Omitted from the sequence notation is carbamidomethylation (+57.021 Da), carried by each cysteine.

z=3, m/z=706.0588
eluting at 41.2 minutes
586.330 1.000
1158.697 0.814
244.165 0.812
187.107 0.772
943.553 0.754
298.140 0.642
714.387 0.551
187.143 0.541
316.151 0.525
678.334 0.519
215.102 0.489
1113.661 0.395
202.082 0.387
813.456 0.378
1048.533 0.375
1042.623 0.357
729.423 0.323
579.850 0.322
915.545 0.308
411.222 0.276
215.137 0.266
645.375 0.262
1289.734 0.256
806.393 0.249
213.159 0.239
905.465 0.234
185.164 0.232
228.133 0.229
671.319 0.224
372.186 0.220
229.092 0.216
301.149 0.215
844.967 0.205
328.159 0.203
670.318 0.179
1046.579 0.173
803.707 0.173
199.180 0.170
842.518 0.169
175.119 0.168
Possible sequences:
1. DVTIANGGVMPNIHNLLLPK: highly likely, 90%
PTMs: none
Formula: C94H158N26O27S
Mass error: +1.7 ppm
Intensity explained: 38%
Bond coverage: 5 of 19
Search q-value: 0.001
Residues the ladder does not order: D1-V2, I4-V9, P11-L18, P19-K20
Fragment ions: y(10) at 1158.70 | y(2) at 244.17 | a(2) at 187.11 | b(3)-H2O at 298.14 | b(3) at 316.15 | b(2) at 215.10 | y(10) 2+ at 579.85 | b(4)-H2O at 411.22 | y(11) 2+ at 645.38 | y(11) at 1289.73 | NGG internal at 229.09 | NGGV internal at 328.16

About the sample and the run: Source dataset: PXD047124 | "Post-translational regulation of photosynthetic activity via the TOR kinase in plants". Material from Nicotiana benthamiana was analysed. The sample: material: leaf; treatment: vehicle (DMSO). Protein cleavage by trypsin. Mass spectrometer Q Exactive, fragmentation HCD.